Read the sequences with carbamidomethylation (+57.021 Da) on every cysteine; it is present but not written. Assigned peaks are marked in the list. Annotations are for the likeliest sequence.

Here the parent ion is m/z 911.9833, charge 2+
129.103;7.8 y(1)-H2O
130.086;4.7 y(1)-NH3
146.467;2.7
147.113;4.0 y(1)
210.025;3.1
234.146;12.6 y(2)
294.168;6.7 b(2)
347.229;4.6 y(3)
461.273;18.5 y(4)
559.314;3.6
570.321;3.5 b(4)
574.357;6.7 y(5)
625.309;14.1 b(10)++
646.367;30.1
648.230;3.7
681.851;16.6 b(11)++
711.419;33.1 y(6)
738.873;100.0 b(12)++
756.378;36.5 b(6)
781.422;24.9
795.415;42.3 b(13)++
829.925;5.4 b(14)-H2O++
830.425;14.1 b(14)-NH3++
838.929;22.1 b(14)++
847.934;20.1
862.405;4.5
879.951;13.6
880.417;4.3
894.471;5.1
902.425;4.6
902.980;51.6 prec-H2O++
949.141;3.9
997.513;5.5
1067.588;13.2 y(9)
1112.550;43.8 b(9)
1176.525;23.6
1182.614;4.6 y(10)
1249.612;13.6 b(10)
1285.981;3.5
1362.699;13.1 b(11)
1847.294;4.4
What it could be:
1. HRYIADQLDHLNISK - firm
Mods: none | Chemical formula: C80H127N25O24 | Monoisotopic mass: 1821.9486 Da | Precursor error: +1.9 ppm | Intensity explained: 75% | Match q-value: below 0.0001 | From protein: Large ribosomal subunit protein mL63 (Mrpl57, Q9CQF8) | Protein positions: 85-99 | Protein's organism: Mus musculus | Measured neutral mass: 1821.952 Da | Residues whose order the peaks leave open: H1-R2, Y3-I4, Q7-D9

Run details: This sample is of Mus musculus origin. Experimental condition: material: primary hepatocytes; genotype: liver-specific Cluh knockout. Digestion was done with trypsin. MS/MS on Q Exactive, fragmentation by HCD.